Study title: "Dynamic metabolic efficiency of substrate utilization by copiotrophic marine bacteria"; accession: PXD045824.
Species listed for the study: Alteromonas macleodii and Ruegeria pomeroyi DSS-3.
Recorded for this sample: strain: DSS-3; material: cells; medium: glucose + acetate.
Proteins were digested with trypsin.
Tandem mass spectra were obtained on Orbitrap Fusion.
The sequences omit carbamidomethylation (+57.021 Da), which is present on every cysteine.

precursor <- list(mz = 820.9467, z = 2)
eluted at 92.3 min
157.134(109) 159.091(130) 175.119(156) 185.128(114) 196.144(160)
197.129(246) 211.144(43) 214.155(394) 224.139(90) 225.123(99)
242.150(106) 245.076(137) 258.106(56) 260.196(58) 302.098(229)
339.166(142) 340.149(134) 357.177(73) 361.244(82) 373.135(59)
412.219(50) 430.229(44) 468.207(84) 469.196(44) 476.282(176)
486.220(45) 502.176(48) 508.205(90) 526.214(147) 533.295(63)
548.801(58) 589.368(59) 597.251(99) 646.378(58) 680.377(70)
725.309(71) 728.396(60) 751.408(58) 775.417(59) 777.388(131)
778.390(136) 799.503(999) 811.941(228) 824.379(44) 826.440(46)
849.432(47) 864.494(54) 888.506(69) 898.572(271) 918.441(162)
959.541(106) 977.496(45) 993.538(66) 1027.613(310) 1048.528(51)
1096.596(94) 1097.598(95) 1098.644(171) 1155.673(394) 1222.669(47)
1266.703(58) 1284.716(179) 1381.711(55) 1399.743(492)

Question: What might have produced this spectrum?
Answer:
* QIDEGAEVPLITTVR [firm, 99%]

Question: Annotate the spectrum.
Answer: 175.119 (y1) | 197.129 (internal VP) | 211.144 (internal PL) | 214.155 (a2) | 224.139 (b2-18) | 225.123 (b2-17) | 242.150 (b2) | 245.076 (internal DE) | 258.106 (internal EGA) | 302.098 (internal DEG) | 339.166 (b3-18) | 340.149 (b3-17) | 357.177 (b3) | 373.135 (internal DEGA) | 468.207 (b4-18) | 469.196 (b4-17) | 476.282 (y4) | 486.220 (b4) | 526.214 (b5-17) | 589.368 (y5) | 597.251 (b6-17) | 725.309 (b7-18) | 799.503 (y7) | 811.941 (precursor-18^2) | 824.379 (b8-18) | 898.572 (y8) | 1027.613 (y9) | 1098.644 (y10) | 1155.673 (y11) | 1266.703 (y12-18) | 1284.716 (y12) | 1399.743 (y13)

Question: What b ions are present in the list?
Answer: b2, b3 and b4.